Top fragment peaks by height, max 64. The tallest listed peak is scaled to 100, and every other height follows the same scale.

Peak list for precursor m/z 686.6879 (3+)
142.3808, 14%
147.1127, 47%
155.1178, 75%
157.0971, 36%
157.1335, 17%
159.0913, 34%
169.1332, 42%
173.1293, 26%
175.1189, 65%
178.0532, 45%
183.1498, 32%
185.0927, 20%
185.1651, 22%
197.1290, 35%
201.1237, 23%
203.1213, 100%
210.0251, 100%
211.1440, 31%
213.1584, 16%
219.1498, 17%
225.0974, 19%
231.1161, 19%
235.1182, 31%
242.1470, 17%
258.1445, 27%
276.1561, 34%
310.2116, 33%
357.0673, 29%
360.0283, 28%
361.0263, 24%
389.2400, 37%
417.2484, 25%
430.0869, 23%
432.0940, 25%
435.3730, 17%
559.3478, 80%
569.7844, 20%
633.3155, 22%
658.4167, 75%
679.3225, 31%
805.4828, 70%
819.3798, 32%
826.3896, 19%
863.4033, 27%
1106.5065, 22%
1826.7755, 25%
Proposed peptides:
1. VMPHLNGNADGFFVAVLEK (99%)
Chemical formula: C94H144N24O26S; Precursor error: +0.7 ppm; Cleavages seen: 8 of 18; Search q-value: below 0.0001; Observed mass: 2057.042 Da; Residues the ladder does not order: V1-M2, P3-G11, A15-V16
Peak identities: y1 +K (147.11); y2 +E (276.16); y3 +L (389.24); y5 +AV (559.35); y6 +V (658.42); y7 +F (805.48); b2 +VM (231.12); b11 (1106.51); y2-H2O (258.14); a2 (203.12); FVAV internal (417.25); PHLNGN internal (633.32)

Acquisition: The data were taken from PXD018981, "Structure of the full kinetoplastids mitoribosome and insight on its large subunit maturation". Species in the dataset: Leishmania tarentolae and Trypanosoma cruzi cruzi. Protease: trypsin. Note that the data were acquired on Q Exactive with HCD fragmentation.